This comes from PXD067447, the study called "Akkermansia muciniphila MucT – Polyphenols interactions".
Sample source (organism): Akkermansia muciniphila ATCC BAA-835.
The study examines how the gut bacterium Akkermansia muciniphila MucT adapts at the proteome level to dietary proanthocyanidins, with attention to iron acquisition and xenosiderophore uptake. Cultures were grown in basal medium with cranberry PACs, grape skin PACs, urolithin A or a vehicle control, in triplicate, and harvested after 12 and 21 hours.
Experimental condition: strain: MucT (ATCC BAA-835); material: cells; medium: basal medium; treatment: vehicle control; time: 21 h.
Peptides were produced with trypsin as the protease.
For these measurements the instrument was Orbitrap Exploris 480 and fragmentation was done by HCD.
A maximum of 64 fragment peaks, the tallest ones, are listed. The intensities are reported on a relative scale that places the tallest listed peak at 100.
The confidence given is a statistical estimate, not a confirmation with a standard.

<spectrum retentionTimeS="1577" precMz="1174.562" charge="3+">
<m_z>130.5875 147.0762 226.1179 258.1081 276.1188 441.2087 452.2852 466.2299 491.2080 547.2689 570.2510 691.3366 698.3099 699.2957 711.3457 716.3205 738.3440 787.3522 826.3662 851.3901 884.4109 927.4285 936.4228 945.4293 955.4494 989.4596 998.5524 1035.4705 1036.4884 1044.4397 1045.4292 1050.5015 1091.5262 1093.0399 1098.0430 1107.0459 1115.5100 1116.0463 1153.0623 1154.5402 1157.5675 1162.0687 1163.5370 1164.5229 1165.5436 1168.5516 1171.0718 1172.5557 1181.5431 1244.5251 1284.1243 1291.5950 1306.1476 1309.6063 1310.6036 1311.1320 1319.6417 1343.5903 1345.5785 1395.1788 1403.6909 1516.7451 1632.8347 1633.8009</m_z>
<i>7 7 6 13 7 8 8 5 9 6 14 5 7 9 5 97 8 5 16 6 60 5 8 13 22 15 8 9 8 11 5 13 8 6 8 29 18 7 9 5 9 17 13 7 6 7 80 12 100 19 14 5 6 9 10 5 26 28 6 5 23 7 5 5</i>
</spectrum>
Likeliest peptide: APREEQDSMAEVKETSTPLLQPEAPAPQSQEQ [almost certain, 99%]
Modifications: none; Elemental formula: C147H237N41O57S; Calculated monoisotopic mass: 3520.6628 Da; Intensity explained: 81%; Protein: RNP-1 like RNA-binding protein (Amuc_0967, B2UQR4)
Peaks accounted for: 147.0762 y1; 226.1179 internal QP; 258.1081 y2-H2O; 276.1188 y2; 441.2087 internal PQSQ; 452.2852 internal PLLQ; 466.2299 internal PEAPA; 491.2080 y4; 570.2510 internal PQSQE; 698.3099 y6-H2O; 699.2957 y6-NH3; 711.3457 b6; 716.3205 y6; 787.3522 y7; 826.3662 b7; 851.3901 b15(2+); 884.4109 y8; 936.4228 b17-H2O(2+); 945.4293 b17(2+); 955.4494 y9; 1044.4397 b9; 1050.5015 b19(2+); 1098.0430 b20-H2O(2+); 1107.0459 b20(2+); 1162.0687 b21-H2O(2+); 1163.5370 y11-H2O; 1164.5229 y11-NH3; 1168.5516 p-H2O(3+); 1171.0718 b21(2+); 1181.5431 y11; 1244.5251 b11; 1284.1243 b23(2+); 1291.5950 y12-H2O; 1309.6063 y12; 1310.6036 y12+i; 1311.1320 b24-NH3(2+); 1319.6417 b24(2+); 1343.5903 b12; 1395.1788 b26-NH3(2+); 1403.6909 b26(2+); 1632.8347 y15